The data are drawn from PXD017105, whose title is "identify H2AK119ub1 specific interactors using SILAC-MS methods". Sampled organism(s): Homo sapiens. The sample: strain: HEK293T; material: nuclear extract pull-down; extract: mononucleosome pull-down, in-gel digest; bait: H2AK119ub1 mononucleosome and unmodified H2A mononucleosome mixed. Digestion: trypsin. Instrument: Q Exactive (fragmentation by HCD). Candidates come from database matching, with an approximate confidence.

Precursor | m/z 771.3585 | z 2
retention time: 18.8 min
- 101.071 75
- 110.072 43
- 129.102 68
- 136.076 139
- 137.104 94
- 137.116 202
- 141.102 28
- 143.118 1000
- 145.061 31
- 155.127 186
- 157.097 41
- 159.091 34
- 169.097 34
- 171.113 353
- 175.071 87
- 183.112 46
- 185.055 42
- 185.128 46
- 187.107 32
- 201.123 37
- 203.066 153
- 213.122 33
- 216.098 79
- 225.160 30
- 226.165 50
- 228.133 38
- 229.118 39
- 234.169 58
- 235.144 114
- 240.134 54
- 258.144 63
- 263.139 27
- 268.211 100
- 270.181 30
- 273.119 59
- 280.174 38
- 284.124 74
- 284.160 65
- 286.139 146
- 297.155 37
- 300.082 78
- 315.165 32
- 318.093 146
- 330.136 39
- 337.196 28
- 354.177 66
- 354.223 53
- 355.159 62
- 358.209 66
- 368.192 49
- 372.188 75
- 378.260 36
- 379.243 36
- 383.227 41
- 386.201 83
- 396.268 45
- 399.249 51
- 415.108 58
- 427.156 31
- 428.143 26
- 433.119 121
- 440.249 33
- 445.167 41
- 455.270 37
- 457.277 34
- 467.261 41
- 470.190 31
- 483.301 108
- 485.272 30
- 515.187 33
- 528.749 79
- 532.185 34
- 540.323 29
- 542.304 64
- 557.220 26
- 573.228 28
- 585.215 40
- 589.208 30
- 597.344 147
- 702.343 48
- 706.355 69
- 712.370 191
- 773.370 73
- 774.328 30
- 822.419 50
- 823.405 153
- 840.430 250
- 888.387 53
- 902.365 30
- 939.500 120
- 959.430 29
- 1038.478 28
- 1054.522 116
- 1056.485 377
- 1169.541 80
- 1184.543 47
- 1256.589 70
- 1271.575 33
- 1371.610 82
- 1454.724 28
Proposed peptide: GIDSDDVQDNSQLK(+8)
Match confidence: confident
Modifications: a heavy SILAC label on K14; Formula: C55[13C]6H100N16[15N]2O28; Precursor mass error: -4.7 ppm; Matched intensity: 58%; Source protein: ATPase family AAA domain-containing protein 5 (ATAD5, Q96QE3); Protein positions: 611-624; Protein's organism: Homo sapiens; Observed mass: 1540.702 Da; Order not shown by the fragments: G1-I2
Fragment ions: 155.13 -> y1; 268.21 -> y2; 396.27 -> y3; 483.30 -> y4; 597.34 -> y5; 712.37 -> y6; 840.43 -> y7; 939.50 -> y8; 1054.52 -> y9; 1169.54 -> y10; 1256.59 -> y11; 1371.61 -> y12; 171.11 -> b2; 286.14 -> b3; 137.12 -> y1-H2O; 378.26 -> y3-H2O; 379.24 -> y3-NH3; 822.42 -> y7-H2O; 823.41 -> y7-NH3; 355.16 -> b4-H2O; 470.19 -> b5-H2O; 585.22 -> b6-H2O; 143.12 -> a2; 258.14 -> a3; 175.07 -> int DS-CO; 185.06 -> int DS-H2O; 201.12 -> int ID-CO; 203.07 -> int DS; 216.10 -> int SQ; 228.13 -> int VQ; 229.12 -> int ID; 300.08 -> int DSD-H2O; 318.09 -> int DSD; 433.12 -> int DSDD; 445.17 -> int QDNS; 101.07 -> immonium Q